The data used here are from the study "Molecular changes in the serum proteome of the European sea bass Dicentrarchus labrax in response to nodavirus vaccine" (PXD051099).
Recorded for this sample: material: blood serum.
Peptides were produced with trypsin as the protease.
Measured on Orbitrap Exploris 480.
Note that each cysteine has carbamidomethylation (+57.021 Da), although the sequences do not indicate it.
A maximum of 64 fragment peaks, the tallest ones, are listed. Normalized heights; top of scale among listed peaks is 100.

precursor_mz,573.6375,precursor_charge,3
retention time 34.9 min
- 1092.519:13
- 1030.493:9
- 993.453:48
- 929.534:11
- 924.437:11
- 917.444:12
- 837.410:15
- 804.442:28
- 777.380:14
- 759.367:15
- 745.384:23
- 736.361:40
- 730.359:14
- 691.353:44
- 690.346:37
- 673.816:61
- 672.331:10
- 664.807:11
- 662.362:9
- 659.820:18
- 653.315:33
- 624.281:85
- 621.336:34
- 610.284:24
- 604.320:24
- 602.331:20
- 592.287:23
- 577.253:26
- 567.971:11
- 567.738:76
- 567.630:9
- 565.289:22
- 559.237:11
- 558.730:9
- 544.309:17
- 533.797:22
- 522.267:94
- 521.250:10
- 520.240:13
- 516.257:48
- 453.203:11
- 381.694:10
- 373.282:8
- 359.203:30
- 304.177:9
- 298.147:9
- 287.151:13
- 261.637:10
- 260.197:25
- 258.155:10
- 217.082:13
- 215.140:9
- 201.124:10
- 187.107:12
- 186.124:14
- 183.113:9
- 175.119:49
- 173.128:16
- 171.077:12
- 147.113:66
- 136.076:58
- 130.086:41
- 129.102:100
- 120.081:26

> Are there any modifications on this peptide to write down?
None.

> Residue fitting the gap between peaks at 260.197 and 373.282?
The gap equals 113.085 and corresponds to leucine or isoleucine (L/I), which has a residue mass of 113.084.

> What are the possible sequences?
FRPDHHDNDLVLLK
Confidence in the match: 0.99

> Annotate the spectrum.
m/z 120.081: imm. F
m/z 129.102: y1-H2O
m/z 130.086: y1-NH3
m/z 147.113: y1
m/z 260.197: y2
m/z 287.151: b2-NH3
m/z 304.177: b2
m/z 373.282: y3
m/z 453.203: b7(2+)
m/z 516.257: b4
m/z 533.797: y9(2+)
m/z 558.730: b9-H2O(2+)
m/z 567.630: parent-H2O(3+)
m/z 567.738: b9(2+)
m/z 602.331: y10(2+)
m/z 624.281: b10(2+)
m/z 653.315: b5
m/z 664.807: b11-H2O(2+)
m/z 673.816: b11(2+)
m/z 730.359: b12(2+)
m/z 929.534: y8

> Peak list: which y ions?
y1, y2, y3, y8, y9 and y10.